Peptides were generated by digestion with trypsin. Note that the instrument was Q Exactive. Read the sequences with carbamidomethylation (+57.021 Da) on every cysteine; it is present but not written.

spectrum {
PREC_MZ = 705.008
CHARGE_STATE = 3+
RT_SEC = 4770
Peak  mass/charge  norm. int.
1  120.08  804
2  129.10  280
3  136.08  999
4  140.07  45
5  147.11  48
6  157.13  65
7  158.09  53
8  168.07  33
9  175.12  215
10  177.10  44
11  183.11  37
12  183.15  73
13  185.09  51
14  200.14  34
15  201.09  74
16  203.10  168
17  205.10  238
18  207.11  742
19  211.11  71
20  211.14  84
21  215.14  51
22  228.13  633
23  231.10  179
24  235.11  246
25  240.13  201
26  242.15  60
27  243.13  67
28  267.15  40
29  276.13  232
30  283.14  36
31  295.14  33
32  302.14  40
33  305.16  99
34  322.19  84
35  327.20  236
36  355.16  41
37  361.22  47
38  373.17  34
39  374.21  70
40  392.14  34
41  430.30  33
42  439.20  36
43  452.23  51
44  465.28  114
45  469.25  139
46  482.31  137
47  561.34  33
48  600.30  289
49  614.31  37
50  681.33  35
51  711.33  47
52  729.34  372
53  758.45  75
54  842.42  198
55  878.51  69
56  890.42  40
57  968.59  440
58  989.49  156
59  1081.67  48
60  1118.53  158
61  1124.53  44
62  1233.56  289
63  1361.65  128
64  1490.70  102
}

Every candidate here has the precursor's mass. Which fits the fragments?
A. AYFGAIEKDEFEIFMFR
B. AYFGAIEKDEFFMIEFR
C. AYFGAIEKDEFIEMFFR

Choose C, AYFGAIEKDEFIEMFFR.

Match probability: 99%
Fragment assignments: 136.08 -> Y immonium, 120.08 -> F immonium, 207.11 -> a2, 729.34 -> y5, 600.30 -> y4, 1233.56 -> y9, 235.11 -> b2, 205.10 -> FG internal, 276.13 -> FGA internal, 175.12 -> y1, 842.42 -> y6, 1118.53 -> y8, 989.49 -> y7, 469.25 -> y3, 1361.65 -> y10, 1490.70 -> y11, 305.16 -> y2-NH3, 322.19 -> y2, 243.13 -> IE internal, 242.15 -> GAI internal, 158.09 -> y1-NH3, 215.14 -> IE-CO internal, 452.23 -> y3-NH3, 711.33 -> y5-H2O, 177.10 -> FG-CO internal, 1124.53 -> b10, 355.16 -> EKD-H2O internal, 267.15 -> FF-CO internal, 439.20 -> b4, 681.33 -> y10^2+, 373.17 -> EKD internal, 392.14 -> DEF internal, 295.14 -> FF internal
Likely also present: LNVLPIYIPPLR (2+, m/z 704.44): 228.13 -> b2, 327.20 -> b3, 482.31 -> y4, 758.45 -> y6, 968.59 -> y8, 1081.67 -> y9